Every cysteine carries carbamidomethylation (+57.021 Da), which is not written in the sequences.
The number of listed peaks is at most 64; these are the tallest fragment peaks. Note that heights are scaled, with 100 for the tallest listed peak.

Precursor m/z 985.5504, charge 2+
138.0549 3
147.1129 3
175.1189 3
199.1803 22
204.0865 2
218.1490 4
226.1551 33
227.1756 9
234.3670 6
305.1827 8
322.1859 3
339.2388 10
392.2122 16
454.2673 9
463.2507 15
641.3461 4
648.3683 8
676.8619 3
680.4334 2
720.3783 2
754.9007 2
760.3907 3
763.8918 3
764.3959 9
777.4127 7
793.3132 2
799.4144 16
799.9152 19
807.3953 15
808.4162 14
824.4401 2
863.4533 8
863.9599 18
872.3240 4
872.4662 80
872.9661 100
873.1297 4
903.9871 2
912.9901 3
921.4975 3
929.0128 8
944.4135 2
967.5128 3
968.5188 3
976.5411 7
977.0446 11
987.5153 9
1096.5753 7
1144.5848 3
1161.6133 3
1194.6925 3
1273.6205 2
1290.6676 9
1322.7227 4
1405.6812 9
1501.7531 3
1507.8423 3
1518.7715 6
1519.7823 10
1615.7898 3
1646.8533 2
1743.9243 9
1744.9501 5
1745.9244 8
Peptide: LLPKLDELRDEGKASSAK
ID confidence: almost certain, 99%
Chemical formula: C85H148N24O29
Error: +0.9 ppm
Matched intensity: 73%
Protein match: Albumin (ALB, P02768)
Residues: 202-219
Species: Homo sapiens
Observed mass: 1969.086 Da
Order not fixed by the main ion series: L8-D10, G12-K13
Fragment matches:
138.0549 3 unassigned
147.1129 3 y1
175.1189 3 unassigned
199.1803 22 a2
204.0865 2 unassigned
218.1490 4 y2
226.1551 33 internal PK
227.1756 9 b2
234.3670 6 unassigned
305.1827 8 y3
322.1859 3 unassigned
339.2388 10 internal LPK
392.2122 16 y4
454.2673 9 internal PKLD
463.2507 15 y5
641.3461 4 unassigned
648.3683 8 y7
676.8619 3 unassigned
680.4334 2 b6
720.3783 2 unassigned
754.9007 2 unassigned
760.3907 3 y8-NH3
763.8918 3 unassigned
764.3959 9 unassigned
777.4127 7 y8
793.3132 2 unassigned
799.4144 16 unassigned
799.9152 19 unassigned
807.3953 15 unassigned
808.4162 14 unassigned
824.4401 2 unassigned
863.4533 8 y16-H2O^2+
863.9599 18 y16-NH3^2+
872.3240 4 unassigned
872.4662 80 y16^2+
872.9661 100 y16^2+ M+1
873.1297 4 unassigned
903.9871 2 b17-NH3^2+
912.9901 3 unassigned
921.4975 3 unassigned
929.0128 8 y17^2+
944.4135 2 unassigned
967.5128 3 unassigned
968.5188 3 unassigned
976.5411 7 prec-H2O^2+
977.0446 11 prec-NH3^2+
987.5153 9 unassigned
1096.5753 7 unassigned
1144.5848 3 y11-NH3
1161.6133 3 y11
1194.6925 3 unassigned
1273.6205 2 y12-NH3
1290.6676 9 y12
1322.7227 4 b11
1405.6812 9 y13
1501.7531 3 y14-NH3
1507.8423 3 b13
1518.7715 6 y14
1519.7823 10 y14 M+1
1615.7898 3 unassigned
1646.8533 2 y15
1743.9243 9 y16
1744.9501 5 unassigned
1745.9244 8 unassigned

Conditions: Species sampled: Homo sapiens. Conditions of this sample: material: lung tissue; clinical group: lung squamous cell carcinoma tumor; method: label-free LC-MS/MS, Q Exactive, basic reversed-phase fractionation; fraction: bRPLC fraction 01. Fragmentation method: HCD.